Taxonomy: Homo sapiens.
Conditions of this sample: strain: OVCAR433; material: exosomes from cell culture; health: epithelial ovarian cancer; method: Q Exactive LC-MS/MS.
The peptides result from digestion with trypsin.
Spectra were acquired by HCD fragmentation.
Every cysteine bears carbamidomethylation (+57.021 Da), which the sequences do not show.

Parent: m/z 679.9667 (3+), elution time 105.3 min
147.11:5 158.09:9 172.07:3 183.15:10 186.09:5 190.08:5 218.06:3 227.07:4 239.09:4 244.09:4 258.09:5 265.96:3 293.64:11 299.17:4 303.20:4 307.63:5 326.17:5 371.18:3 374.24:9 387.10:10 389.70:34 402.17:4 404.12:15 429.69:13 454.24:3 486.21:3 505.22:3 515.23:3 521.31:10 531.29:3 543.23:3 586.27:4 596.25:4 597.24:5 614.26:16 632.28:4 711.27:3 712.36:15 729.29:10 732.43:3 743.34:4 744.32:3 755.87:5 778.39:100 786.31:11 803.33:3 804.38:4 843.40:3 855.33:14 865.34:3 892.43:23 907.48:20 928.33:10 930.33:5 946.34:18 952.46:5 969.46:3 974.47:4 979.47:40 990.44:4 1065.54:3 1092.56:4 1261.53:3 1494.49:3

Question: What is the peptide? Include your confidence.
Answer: QDCPIDGCLSNPCFAGVK
Assignment confidence: high

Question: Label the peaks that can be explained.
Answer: 147.11 is y1 +K, 303.20 is y3 +GV, 374.24 is y4 +A, 521.31 is y5 +F, 778.39 is y7 +PC, 389.70 is y7^2+, 892.43 is y8 +N, 979.47 is y9 +S, 1092.56 is y10 +L, 244.09 is b2 +QD, 404.12 is b3 +C, 614.26 is b5 +PI, 729.29 is b6 +D, 786.31 is b7 +G, 946.34 is b8 +C, 227.07 is b2-17, 387.10 is b3-17, 596.25 is b5-18, 597.24 is b5-17, 711.27 is b6-18, 928.33 is b8-18, 586.27 is a5, 218.06 is int(GC), 258.09 is int(CP), 326.17 is int(PID), 371.18 is int(CPI), 543.23 is int(PIDGC), 632.28 is int(PCFAGV)